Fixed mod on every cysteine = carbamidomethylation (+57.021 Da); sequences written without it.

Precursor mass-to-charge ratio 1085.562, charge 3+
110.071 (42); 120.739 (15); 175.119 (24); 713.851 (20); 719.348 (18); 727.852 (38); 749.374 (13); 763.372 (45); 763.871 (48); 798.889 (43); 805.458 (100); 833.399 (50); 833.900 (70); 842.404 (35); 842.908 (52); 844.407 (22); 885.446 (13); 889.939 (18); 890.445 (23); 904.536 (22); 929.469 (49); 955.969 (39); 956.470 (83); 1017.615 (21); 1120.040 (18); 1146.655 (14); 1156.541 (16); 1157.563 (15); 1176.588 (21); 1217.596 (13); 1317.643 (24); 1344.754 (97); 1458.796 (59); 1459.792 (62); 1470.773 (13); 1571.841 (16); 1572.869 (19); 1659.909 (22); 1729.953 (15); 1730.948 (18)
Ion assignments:
y1 +R	175.12
y7	805.46
y9 +LV	1017.62
y10 +E	1146.66
y12 +PT	1344.75
y13 +N	1458.80
y16 +ASI	1729.95
y27++	1470.77
b7	844.41
b12	1317.64
b13++ +H	727.85
b14++ +A	763.37
b15++ +A	798.89
b16++ +S	842.40
b18++ +IN	955.97
b16-H2O++	833.40
b16-NH3++	833.90
b17-H2O++	889.94
H immonium	110.07
b14++ isotope	763.87
b16++ isotope	842.91
b17-H2O++ isotope	890.45
b18++ isotope	956.47
y13 isotope	1459.79
y16 isotope	1730.95
Best candidate: VTNNMQRPGFATHAASINPTELVPYGLSLR
ID confidence: 90%
Modifications: none
Molecular formula: C143H228N42O43S
Backbone bonds with an ion: 13 of 29
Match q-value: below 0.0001
From protein: Integrin beta-4 (ITGB4, P16144)
Protein positions: 794-823

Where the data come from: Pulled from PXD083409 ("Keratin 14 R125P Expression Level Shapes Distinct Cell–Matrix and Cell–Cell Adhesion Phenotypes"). Sample source (organism): Homo sapiens. Experimental condition: material: integrin adhesion complexes from keratinocytes; time: 72 h culture; extract: DTBP-crosslinked integrin adhesion complex isolation, in-gel trypsin digestion. The proteins had been digested by trypsin. Instrument for these spectra: Q Exactive HF.